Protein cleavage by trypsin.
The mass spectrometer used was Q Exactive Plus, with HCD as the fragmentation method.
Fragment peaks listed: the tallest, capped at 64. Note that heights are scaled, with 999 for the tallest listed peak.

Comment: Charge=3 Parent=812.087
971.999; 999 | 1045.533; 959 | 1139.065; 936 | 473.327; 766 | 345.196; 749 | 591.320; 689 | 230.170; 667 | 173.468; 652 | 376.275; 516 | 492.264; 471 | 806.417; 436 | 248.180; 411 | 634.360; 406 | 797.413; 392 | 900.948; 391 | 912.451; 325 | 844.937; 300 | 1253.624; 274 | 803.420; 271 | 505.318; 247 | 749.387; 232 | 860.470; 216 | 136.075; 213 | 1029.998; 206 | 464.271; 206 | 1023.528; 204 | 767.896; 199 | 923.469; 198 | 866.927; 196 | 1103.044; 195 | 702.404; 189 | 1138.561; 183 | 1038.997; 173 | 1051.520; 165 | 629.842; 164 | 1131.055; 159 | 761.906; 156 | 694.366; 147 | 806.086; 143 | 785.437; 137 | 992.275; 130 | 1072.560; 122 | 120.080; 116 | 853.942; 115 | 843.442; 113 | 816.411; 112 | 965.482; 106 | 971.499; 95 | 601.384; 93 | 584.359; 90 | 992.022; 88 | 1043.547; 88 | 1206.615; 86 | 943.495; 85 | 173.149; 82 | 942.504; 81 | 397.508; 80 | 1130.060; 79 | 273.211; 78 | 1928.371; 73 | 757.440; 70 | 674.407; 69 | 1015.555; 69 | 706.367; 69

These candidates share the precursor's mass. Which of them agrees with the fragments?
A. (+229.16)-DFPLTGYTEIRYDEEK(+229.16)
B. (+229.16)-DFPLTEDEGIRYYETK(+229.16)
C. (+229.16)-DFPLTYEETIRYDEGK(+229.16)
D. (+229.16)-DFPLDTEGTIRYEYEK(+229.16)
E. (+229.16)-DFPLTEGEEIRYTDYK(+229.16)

Option A, (+229.16)-DFPLTGYTEIRYDEEK(+229.16).

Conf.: high, 99%
Explained peaks:
120.080: immonium F
136.075: immonium Y
230.170: intact tag
345.196: b1
376.275: y1
464.271: a2
492.264: b2
505.318: y2
591.320: y7^2+
634.360: y3
674.407: a4
702.404: b4
706.367: y9^2+
749.387: y4
761.906: b11^2+
785.437: b5-H2O
806.086: precursor-H2O^3+
806.417: precursor-NH3^3+
816.411: y11^2+
843.442: b12^2+
860.470: b6
866.927: y12^2+
900.948: b13^2+
912.451: y5
923.469: y13^2+
965.482: b14^2+
971.999: y14^2+
1023.528: b7
1029.998: b15^2+
1045.533: y15^2+
1051.520: y6-NH3
1253.624: b9